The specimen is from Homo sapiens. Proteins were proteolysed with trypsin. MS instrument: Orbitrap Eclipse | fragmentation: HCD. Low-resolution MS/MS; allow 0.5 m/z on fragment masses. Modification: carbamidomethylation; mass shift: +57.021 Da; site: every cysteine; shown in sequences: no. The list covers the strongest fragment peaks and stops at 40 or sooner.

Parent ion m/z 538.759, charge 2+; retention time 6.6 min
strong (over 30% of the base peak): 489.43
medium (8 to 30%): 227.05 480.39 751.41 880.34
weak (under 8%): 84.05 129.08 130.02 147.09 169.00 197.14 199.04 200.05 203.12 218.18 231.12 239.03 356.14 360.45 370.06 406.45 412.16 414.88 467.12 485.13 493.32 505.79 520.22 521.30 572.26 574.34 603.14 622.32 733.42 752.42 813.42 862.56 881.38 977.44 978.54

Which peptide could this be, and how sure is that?
VPEEESSTAK
Confidence: 99%

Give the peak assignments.
y1: 147.09
y2: 218.18
y5: 493.32
y6: 622.32
y7: 751.41
y8: 880.34
y9: 977.44
y9++: 489.43
b2: 197.14
y1-H2O: 129.08
y9-H2O++: 480.39
a2: 169.00
y7 M+1: 752.42
y8 M+1: 881.38
y9 M+1: 978.54

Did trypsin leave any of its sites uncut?
No missed sites.

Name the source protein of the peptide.
Molybdenum cofactor biosynthesis protein 1 (MOCS1, Q9NZB8), residues 281 to 290.

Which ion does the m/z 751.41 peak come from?
m/z 751.41 represents y7, namely the last 7 residues (EESSTAK), charge 1+.

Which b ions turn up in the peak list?
b2.